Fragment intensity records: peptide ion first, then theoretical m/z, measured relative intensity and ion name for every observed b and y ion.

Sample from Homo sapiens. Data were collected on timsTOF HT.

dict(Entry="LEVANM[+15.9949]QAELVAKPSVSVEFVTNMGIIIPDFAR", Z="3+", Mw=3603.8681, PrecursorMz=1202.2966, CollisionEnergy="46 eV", peaks={605.304: (95.4, "y5"), 718.388: (81.4, "y6"), 831.472: (55.8, "y7"), 1001.578: (100.0, "y9"), 1006.522: (79.1, "b19(2+)"), 1214.609: (33.7, "b11"), 1347.709: (38.4, "y12"), 1387.709: (46.5, "b26(2+)"), 1444.251: (90.7, "b27(2+)")})

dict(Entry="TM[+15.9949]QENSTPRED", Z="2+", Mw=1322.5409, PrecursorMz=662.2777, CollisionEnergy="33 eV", peaks={377.149: (21.4, "b3"), 419.188: (54.5, "y3"), 506.192: (32.5, "b4"), 516.241: (71.4, "y4"), 617.289: (62.4, "y5"), 620.234: (35.1, "b5"), 704.321: (59.1, "y6"), 707.266: (34.4, "b6"), 808.314: (46.8, "b7"), 818.364: (100.0, "y7"), 947.406: (39.0, "y8"), 1075.465: (52.6, "y9")})

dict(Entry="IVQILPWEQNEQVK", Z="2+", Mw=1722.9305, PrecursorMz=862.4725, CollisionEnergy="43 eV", peaks={213.160: (3.7, "b2"), 341.218: (97.7, "b3"), 374.240: (2.4, "y3"), 454.302: (54.4, "b4"), 503.282: (4.5, "y4"), 567.386: (12.8, "b5"), 617.325: (7.8, "y5"), 664.439: (1.0, "b6"), 745.384: (8.0, "y6"), 850.519: (1.1, "b7"), 874.427: (7.2, "y7"), 979.561: (0.8, "b8"), 1060.506: (6.2, "y8"), 1107.620: (0.8, "b9"), 1157.559: (100.0, "y9"), 1221.663: (0.8, "b10"), 1270.643: (15.8, "y10"), 1383.727: (7.1, "y11"), 1511.785: (1.7, "y12")})

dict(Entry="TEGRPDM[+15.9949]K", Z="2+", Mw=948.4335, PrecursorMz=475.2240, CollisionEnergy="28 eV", peaks={288.119: (100.0, "b3"), 294.148: (74.2, "y2"), 444.220: (31.8, "b4"), 506.228: (42.4, "y4"), 656.300: (33.3, "b6"), 719.350: (61.4, "y6"), 803.335: (65.1, "b7"), 848.393: (28.0, "y7")})